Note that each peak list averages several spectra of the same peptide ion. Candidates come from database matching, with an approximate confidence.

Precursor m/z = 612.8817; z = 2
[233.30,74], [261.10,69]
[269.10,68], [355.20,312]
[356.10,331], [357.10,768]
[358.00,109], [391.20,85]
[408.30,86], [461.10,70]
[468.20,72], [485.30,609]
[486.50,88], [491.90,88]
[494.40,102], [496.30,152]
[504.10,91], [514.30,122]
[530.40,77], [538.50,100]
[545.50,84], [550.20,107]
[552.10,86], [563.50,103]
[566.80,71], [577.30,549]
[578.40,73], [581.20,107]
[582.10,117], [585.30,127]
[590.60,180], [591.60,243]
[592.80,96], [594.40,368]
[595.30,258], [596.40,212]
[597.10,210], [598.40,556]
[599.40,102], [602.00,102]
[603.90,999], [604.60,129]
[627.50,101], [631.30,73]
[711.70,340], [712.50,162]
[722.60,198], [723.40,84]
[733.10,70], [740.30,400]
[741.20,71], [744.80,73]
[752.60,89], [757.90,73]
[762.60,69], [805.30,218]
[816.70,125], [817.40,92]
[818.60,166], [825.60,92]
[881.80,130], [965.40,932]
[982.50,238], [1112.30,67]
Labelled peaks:
y4 485.30
y5 598.40
y6 711.70
y6++ 356.10
y8 881.80
y9 982.50
y9++ 491.90
b5 514.30
b6 627.50
b7 740.30
b9 965.40
y4-NH3 468.20
b5-H2O 496.30
prec-H2O++ 603.90
y5 isotope 599.40
b7 isotope 741.20
ID: LETGLIIPQLK [almost certain]
Chemical formula: C57H101N13O16 | Organism: Schizosaccharomyces pombe

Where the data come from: Sample species: Schizosaccharomyces pombe. Fragmentation mode: CID. Low-resolution MS/MS; allow 0.5 m/z on fragment masses.